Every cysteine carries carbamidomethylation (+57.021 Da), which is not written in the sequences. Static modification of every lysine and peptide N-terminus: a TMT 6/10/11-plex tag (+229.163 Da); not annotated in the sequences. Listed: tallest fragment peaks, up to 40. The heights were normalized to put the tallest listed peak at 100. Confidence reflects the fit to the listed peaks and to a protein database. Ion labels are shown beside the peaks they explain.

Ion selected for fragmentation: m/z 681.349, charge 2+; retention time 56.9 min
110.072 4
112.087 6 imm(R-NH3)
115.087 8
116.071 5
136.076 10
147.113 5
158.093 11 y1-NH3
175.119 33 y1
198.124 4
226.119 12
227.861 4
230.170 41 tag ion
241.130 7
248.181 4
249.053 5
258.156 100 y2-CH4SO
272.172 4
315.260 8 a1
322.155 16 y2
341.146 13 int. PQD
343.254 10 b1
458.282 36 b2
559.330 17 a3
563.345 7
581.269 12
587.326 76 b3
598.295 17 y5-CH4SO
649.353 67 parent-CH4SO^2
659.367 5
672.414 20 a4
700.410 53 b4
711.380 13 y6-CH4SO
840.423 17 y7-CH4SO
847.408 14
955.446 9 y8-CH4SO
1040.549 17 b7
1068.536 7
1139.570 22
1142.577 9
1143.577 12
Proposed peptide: LDEIPQDM(ox)R (near certain, 99%)
Modifications: oxidation on M8; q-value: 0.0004; Source protein: Elongation factor G, mitochondrial (mEFG1, Q9VM33); Residues: 231-239; Protein's organism: Drosophila melanogaster

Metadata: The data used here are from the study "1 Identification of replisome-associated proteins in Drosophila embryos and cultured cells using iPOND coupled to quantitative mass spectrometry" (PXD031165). The material is from Drosophila melanogaster. Sample conditions: extract: iPOND streptavidin pull-down of EdU-labelled nascent chromatin; multiplexed conditions: EdU pulse and thymidine chase replicates. The proteins underwent trypsin digestion. The data were collected using HCD fragmentation.